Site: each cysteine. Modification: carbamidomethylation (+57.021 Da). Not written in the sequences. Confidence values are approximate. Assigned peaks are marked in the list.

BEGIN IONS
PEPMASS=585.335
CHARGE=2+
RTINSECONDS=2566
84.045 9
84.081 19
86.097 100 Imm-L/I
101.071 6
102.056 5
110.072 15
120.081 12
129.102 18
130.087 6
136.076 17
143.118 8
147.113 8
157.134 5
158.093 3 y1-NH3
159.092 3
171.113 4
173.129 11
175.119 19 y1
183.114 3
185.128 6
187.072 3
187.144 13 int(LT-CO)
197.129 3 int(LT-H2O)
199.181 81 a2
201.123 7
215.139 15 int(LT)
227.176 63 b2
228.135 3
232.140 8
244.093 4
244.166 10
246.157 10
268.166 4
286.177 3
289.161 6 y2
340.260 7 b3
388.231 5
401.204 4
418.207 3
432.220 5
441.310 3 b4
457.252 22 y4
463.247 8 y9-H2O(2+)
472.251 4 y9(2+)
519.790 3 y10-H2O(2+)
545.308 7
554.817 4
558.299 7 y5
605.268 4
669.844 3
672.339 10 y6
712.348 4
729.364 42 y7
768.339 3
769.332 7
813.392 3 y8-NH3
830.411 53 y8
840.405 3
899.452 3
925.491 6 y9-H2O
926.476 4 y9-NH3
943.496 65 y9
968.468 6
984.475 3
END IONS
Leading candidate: LILTGNTPANR
Estimated probability: 0.99
Chemical formula: C50H88N16O16
Explained intensity: 66%
Cleavages seen: 8 of 10
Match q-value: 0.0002
Order taken from the database: P8-A9

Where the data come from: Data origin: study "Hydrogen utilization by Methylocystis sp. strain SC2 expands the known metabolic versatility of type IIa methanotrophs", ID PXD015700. Derived from Methylocystis hydrogenophila. Enzymatic digestion was performed using trypsin. The experiment used Q Exactive as its mass spectrometer.